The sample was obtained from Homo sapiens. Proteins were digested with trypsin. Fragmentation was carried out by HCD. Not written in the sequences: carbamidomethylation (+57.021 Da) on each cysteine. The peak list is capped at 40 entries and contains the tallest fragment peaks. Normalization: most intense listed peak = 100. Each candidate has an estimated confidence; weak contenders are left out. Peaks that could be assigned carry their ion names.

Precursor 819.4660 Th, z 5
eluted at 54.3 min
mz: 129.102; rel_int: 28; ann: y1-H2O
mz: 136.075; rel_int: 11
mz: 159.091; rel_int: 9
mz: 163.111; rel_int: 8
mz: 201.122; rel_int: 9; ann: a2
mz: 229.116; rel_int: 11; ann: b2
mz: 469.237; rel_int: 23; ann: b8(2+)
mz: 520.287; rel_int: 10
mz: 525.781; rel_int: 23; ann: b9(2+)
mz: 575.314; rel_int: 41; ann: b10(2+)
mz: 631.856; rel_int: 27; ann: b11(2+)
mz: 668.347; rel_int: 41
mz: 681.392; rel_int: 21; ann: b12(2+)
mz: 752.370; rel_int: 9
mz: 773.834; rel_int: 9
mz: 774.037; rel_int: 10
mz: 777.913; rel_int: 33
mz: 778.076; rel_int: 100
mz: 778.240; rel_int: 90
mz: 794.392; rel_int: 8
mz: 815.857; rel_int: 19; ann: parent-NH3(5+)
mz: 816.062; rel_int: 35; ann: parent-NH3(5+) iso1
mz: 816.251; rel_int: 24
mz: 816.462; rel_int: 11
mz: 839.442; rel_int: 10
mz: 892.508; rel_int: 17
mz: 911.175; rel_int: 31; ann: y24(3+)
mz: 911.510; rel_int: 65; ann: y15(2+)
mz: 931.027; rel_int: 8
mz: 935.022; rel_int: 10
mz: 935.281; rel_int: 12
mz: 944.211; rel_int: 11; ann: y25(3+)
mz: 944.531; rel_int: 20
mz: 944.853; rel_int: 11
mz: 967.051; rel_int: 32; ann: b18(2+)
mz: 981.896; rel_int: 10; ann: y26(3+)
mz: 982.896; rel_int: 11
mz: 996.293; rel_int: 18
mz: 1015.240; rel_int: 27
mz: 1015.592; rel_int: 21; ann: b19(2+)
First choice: LDKSQIHDIVLVGGSTRIPKIQKLLQDFFNGKELNK via the M+1 peak (85%) / anything else (15%)
Molecular formula: C185H307N51O53
Monoisotopic mass: 4091.2895 Da
Explained intensity: 44%
Cleavages seen: 9 of 35
Organism: Homo sapiens
Neutral mass: 4092.294 Da (M+1 peak)
Order taken from the database: L1-D2, K3-D8, G13-I18, K20-I21, Q22-K36